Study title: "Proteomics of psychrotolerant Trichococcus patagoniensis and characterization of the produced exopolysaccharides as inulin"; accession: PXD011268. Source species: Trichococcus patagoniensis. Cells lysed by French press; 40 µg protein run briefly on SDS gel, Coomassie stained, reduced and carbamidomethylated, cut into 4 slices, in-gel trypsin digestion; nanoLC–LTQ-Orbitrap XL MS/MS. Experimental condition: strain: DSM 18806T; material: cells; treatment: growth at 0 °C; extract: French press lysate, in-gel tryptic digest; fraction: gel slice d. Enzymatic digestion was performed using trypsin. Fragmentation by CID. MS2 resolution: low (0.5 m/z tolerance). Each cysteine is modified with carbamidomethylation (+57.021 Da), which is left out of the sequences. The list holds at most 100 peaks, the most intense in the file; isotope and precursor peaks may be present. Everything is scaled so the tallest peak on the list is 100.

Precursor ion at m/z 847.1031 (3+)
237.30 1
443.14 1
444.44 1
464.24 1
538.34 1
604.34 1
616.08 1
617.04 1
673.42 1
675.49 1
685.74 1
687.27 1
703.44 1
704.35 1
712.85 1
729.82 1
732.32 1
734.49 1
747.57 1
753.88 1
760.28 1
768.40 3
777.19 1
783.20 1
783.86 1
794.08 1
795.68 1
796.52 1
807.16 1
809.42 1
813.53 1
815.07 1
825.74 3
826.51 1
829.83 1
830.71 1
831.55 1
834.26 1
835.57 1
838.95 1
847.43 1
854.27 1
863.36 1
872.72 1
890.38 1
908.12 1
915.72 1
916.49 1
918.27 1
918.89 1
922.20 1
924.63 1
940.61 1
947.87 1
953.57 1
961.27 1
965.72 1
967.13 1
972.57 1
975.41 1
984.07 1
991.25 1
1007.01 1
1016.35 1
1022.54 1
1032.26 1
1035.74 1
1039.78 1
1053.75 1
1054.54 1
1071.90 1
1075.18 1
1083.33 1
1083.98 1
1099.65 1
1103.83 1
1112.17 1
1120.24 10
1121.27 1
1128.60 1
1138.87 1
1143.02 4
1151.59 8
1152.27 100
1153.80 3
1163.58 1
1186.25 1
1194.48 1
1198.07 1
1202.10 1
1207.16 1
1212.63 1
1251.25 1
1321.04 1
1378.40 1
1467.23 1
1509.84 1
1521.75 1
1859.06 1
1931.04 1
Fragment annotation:
768.40,y20+++
825.74,b14++
1143.02,y20-H2O++
1152.27,y20++
Top hit: HVPVYIQEDM[Oxidation]VGHKLGEFAPTR (60%)